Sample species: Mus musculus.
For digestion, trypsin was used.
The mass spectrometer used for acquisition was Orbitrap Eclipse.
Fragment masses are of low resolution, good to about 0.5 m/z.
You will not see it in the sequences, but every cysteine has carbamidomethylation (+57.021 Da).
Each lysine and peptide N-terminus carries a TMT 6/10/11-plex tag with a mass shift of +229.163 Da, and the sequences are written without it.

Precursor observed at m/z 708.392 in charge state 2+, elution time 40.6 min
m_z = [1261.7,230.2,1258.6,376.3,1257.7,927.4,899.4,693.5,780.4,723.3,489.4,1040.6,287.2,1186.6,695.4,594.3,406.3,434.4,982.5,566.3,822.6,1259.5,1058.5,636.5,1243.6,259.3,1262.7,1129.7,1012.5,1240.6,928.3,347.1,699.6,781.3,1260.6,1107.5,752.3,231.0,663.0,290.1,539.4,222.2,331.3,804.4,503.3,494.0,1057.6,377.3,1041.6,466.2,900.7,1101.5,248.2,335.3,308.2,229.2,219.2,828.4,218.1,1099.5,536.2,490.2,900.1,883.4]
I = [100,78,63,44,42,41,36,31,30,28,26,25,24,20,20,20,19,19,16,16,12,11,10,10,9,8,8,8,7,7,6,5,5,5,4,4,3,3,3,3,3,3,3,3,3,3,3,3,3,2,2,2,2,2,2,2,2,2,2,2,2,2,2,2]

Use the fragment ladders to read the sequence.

Since the precursor at m/z 708.392 has charge 2+, its neutral mass is 1414.769 Da.

y ions: C-terminus first, starting mass water plus a proton (19.018):
y1 376.3: +357.3 = K(+229.16)
y2 489.4: +113.1 = L/I
y3 636.5: +147.1 = F
y4 693.5: +57.0 = G
y5 822.6: +129.1 = E
y6 982.5: +159.9 = C(+57.02)
y7 1129.7: +147.2 = F
The last y ion falls 286.1 short of MH+, which corresponds to G with the terminal +229.16

b series | from N-terminus | start H+ (1.007):
b1 287.2: +286.2 = G with the terminal +229.16
b2 434.4: +147.2 = F
b3 594.3: +159.9 = C(+57.02)
b4 723.3: +129.0 = E
b5 780.4: +57.1 = G
b6 927.4: +147.0 = F
b7 1040.6: +113.2 = L/I
MH+ minus water minus the last b ion: 357.2 = K(+229.16)

The peptide in the match is GFCEGFLK, at 1414.768 Da by calculation. Caveat: nothing in these steps tells L from I.

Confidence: 0.99
What each peak is:
376.3  y1
489.4  y2
636.5  y3
693.5  y4
822.6  y5
982.5  y6
1129.7  y7
287.2  b1
434.4  b2
594.3  b3
723.3  b4
780.4  b5
927.4  b6
1040.6  b7
804.4  y5-H2O
259.3  a1
406.3  a2
566.3  a3
695.4  a4
752.3  a5
899.4  a6
1012.5  a7
699.6  precursor-H2O(2+)
377.3  y1 iso1
490.2  y2 iso1
781.3  b5 iso1
928.3  b6 iso1
1041.6  b7 iso1